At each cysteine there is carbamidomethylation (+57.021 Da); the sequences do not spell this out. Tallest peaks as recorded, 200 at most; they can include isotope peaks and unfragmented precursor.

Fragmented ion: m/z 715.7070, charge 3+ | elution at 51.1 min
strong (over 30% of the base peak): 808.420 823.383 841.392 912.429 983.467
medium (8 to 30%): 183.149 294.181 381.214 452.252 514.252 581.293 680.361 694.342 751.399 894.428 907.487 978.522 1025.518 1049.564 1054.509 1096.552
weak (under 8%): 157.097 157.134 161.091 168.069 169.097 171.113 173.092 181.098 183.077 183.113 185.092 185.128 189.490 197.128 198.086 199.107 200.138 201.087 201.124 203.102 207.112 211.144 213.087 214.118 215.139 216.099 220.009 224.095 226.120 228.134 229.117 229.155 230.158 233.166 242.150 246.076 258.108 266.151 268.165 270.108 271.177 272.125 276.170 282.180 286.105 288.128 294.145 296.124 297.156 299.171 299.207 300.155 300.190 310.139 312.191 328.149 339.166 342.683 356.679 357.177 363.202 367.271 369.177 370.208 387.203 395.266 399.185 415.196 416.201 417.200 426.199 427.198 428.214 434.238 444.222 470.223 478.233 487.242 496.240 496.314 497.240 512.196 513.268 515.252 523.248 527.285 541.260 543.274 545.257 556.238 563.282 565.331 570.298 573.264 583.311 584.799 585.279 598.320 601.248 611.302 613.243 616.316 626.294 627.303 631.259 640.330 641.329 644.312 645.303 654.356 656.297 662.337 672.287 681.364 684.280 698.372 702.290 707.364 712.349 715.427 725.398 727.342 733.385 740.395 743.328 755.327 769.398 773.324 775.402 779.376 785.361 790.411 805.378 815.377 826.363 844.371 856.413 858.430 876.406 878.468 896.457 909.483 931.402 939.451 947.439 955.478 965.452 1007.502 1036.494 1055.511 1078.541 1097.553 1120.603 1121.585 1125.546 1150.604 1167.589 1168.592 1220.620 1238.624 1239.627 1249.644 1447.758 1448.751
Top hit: LAPITSDPTEAAAVGAVEASFK (0.99)
Theoretical neutral mass: 2144.1001 Da; Intensity explained: 55%; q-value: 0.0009; Source protein: Pyruvate kinase PKM (Pkm, P52480); Observed mass: 2144.099 Da
Peak annotations:
mz,ion
808.420,y8
907.487,y9
514.252,int(PITSD)
978.522,y10
751.399,y7
452.252,y4
680.361,y6
581.293,y5
1096.552,b11
381.214,y3
1025.518,b10
294.181,y2
183.149,int(PI-CO)
1049.564,y11
1007.502,b10-H2O
399.185,int(PTEA)
698.372,b7
228.134,int(AVG)
157.134,a2
211.144,int(PI)
541.260,int(PTEAAA)
312.191,int(PIT)
1167.589,b12
185.128,b2
470.223,int(PTEAA)
1238.624,b13
1120.603,y12
300.155,int(AVE)
563.282,y5-H2O
171.113,int(AV)
878.468,b9-H2O
310.139,int(PTE-H2O)
790.411,y8-H2O
282.180,b3
328.149,int(PTE)
229.117,int(VE)
357.177,int(GAVE)
395.266,b4
434.238,y4-H2O
181.098,int(PT-H2O)
299.171,int(AAVG)
157.097,int(VG)
214.118,int(AAA)
515.252,int(PITSD)+i
169.097,int(AP)
201.087,int(EA)
199.107,int(PT)
611.302,int(PITSDP)
367.271,a4
363.202,y3-H2O
276.170,y2-H2O
215.139,int(IT)
197.128,int(IT-H2O)
496.314,b5
1249.644,y13
173.092,int(EA-CO)
1168.592,b12+i
1078.541,b11-H2O
1239.627,b13+i
417.200,int(ITSD)
213.087,int(DP)
1220.620,b13-H2O
733.385,y7-H2O
242.150,int(AAV)
616.316,y13-H2O^2
201.124,int(VE-CO)
565.331,b6-H2O
183.077,int(EA-H2O)
272.125,int(EAA)
1097.553,b11+i
185.092,int(DP-CO)
681.364,y6+i

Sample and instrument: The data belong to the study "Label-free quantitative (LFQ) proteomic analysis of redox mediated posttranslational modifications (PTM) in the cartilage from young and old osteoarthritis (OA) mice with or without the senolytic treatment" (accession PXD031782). Organism of origin: Mus musculus. Recorded for this sample: strain: C57BL/6; material: knee joint cartilage; health: osteoarthritis (anterior cruciate ligament transection). enzyme=trypsin. Mass spectrometer: Q Exactive HF.